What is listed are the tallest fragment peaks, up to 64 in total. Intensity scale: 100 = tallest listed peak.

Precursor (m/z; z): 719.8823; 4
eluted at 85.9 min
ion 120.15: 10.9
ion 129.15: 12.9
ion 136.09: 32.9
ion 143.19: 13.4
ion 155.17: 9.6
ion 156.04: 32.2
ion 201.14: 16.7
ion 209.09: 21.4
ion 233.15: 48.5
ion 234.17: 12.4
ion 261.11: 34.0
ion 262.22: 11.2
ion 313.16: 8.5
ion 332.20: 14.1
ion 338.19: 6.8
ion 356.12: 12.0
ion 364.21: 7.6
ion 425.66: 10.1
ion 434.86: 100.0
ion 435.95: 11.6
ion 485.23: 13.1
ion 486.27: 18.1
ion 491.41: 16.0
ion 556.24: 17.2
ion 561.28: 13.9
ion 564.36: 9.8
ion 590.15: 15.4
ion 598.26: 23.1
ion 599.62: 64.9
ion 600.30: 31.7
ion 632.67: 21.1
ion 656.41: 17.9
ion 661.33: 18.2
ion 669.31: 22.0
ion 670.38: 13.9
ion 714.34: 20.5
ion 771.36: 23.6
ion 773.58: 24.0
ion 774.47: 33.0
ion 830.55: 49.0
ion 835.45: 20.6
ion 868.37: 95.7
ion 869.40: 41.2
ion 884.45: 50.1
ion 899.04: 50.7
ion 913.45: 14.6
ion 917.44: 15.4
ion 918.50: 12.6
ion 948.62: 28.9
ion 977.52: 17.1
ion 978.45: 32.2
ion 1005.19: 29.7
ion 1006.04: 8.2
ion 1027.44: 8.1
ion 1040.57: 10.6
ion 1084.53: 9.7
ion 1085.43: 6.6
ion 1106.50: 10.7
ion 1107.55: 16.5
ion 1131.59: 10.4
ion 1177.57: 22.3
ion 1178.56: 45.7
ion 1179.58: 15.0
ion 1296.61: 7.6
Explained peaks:
156.04 y1 +H
356.12 y3 +SL
556.24 y5 +SL
714.34 y7 +SA
771.36 y8 +G
868.37 y9 +P
434.86 y9²⁺
491.41 y10²⁺ +L
1040.57 y20²⁺
209.09 b2 +HA
485.23 b4 +EF
598.26 b5 +L
669.31 b6 +A
1027.44 b9 +QDD
1084.53 b10 +G
1296.61 b12 +VI
830.55 b15²⁺ +HLL
899.04 b16²⁺ +H
599.62 b16³⁺
948.62 b17²⁺ +V
632.67 b17³⁺
1005.19 b18²⁺ +L
120.15 imm F
869.40 y9 M+1
1085.43 b10 M+1
Assignment: HAEFLAQDDGVIHLLHVLPGSASLSLH (firm)
PTMs: none
Formula: C130H202N36O38
Theoretical neutral mass: 2875.4981 Da
Intensity explained: 50%
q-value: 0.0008
Precursor neutral mass: 2875.500 Da
Peptide ends: one end was not made by the enzyme
Residues the ladder does not order: H1-A2, E3-F4, V11-I12, H13-L15, S21-A22, S23-L24, S25-L26

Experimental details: Digest: trypsin. MS2 spectra: HCD, acquired on Orbitrap Fusion. Fragments were measured at unit resolution, so match them within 0.5 m/z.